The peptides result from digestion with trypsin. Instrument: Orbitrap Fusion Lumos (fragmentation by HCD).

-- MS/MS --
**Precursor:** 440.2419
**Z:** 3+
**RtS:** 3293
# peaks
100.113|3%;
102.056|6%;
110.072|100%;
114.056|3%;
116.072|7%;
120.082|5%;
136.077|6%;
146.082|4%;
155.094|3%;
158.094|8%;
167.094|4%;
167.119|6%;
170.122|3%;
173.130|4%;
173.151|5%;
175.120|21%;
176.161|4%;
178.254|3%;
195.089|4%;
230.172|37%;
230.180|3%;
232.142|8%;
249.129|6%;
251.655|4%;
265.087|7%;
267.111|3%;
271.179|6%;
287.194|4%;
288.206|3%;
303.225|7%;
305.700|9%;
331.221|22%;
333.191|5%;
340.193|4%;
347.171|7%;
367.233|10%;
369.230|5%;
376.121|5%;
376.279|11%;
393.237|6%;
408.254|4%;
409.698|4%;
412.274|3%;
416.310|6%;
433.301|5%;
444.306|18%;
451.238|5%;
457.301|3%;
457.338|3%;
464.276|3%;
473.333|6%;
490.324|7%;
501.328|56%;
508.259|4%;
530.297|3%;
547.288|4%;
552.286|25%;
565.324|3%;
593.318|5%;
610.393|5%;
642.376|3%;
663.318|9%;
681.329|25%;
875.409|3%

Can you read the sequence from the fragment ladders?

At charge 3+, a precursor m/z of 440.2419 gives a neutral mass of 1317.704 Da.

The y ions, taken from the C-terminus, build up from water plus a proton (19.018):
y1 175.120: +156.102 = R
y2 288.206: +113.086 = L/I
y3 451.238: +163.032 = M(+31.99)
y4 552.286: +101.048 = T
y5 681.329: +129.043 = E
y7 875.409: +194.080 = a gap that could be G + H
Subtract the last y ion from the whole peptide (MH+): 443.30 = a gap that could be L/I + T, after taking off the terminal +229.16

From a start of one proton (1.007), the b ions read from the N-terminal end:
b1 331.221: +330.214 = T with the terminal +229.16
b2 444.306: +113.085 = L/I
b3 501.328: +57.022 = G

Given the precursor mass, the b ion at 501.328 and the y ion at 681.329 break bonds that are 137.06 apart: H

Match = [TMT6plex]-TLGHETM[Dioxidation]LR, mass (calc.) = 1317.691 Da. The mass differences alone cannot distinguish L from I.

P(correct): 90%
What each peak is: 175.120 (y1), 288.206 (y2), 451.238 (y3), 552.286 (y4), 681.329 (y5), 409.698 (y6++), 875.409 (y7), 331.221 (b1), 444.306 (b2), 501.328 (b3), 158.094 (y1-NH3), 271.179 (y2-NH3), 663.318 (y5-H2O), 303.225 (a1), 416.310 (a2), 473.333 (a3), 167.094 (internal-GH-CO), 195.089 (internal-GH), 265.087 (internal-TM[Dioxidation]), 267.111 (internal-HE), 102.056 (Imm-E), 110.072 (Imm-H), 230.172 (intact tag)